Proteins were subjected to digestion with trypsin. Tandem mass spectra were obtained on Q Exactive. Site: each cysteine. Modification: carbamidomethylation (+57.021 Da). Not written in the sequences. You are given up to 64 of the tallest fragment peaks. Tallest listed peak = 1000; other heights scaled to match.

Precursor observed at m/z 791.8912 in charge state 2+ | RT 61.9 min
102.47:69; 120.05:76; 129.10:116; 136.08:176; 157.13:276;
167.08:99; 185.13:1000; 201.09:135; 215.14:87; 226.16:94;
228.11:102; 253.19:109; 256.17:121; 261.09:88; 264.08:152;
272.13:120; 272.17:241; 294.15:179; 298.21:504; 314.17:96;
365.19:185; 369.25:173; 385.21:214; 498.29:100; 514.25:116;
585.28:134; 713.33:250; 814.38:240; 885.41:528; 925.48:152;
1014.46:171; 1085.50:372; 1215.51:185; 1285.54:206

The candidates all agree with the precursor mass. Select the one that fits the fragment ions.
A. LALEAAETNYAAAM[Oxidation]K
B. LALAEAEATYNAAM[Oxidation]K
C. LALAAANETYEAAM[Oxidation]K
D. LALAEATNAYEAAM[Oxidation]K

Final answer: B, LALAEAEATYNAAM[Oxidation]K.

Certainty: 99%
Matched peaks: y2 294.15, y3 365.19, y6 713.33, y7 814.38, y8 885.41, y9 1014.46, y10 1085.50, b2 185.13, b3 298.21, b4 369.25, b5 498.29, y1-H2O 129.10, a2 157.13, int AE 201.09, int ALA 256.17, int AEA 272.13, int LAE 314.17, int ALAE 385.21, immonium Y 136.08